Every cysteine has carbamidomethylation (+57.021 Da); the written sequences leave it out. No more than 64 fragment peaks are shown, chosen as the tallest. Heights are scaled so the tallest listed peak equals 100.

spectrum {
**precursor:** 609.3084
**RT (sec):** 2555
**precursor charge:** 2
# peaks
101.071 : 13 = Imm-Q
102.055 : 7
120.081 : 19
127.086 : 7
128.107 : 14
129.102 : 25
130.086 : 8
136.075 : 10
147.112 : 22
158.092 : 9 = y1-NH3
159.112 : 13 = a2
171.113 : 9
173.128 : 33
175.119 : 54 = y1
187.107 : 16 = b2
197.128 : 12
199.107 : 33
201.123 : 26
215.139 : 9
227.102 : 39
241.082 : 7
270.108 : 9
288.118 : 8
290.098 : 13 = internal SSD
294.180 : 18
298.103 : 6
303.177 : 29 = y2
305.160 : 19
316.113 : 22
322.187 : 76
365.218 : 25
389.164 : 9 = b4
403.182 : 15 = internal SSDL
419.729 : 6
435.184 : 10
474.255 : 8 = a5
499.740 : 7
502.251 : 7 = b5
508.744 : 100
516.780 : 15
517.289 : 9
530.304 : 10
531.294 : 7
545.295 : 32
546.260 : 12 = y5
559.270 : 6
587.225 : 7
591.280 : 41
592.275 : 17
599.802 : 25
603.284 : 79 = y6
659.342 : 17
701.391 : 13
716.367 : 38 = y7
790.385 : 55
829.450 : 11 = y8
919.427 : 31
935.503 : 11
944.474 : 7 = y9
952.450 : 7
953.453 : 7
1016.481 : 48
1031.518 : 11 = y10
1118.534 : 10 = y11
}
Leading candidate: VSSDLIGGADQR, probability 99%
Modifications: none
Elemental formula: C49H84N16O20
Monoisotopic mass: 1216.6048 Da
Precursor mass error: -2.1 ppm
Share of listed intensity explained: 27%
Bonds covered: 9 of 11
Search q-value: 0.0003
Stretches of unproven order: G8-D10

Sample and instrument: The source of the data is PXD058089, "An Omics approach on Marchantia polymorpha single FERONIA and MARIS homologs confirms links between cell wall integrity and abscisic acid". Organism: Marchantia polymorpha. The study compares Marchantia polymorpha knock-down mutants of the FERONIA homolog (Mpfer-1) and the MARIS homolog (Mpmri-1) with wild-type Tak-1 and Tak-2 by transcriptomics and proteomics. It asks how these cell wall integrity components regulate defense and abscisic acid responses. Sample conditions: run type: fraction series; material: thallus with rhizoids; pooled conditions: Tak-1, Tak-2, Mpfer-1, Mpmri-1; extract: strong cation exchange fractionation; fraction: SCX fraction 5. Digest: trypsin. The measurements used Q Exactive Plus as the mass spectrometer and HCD for fragmentation.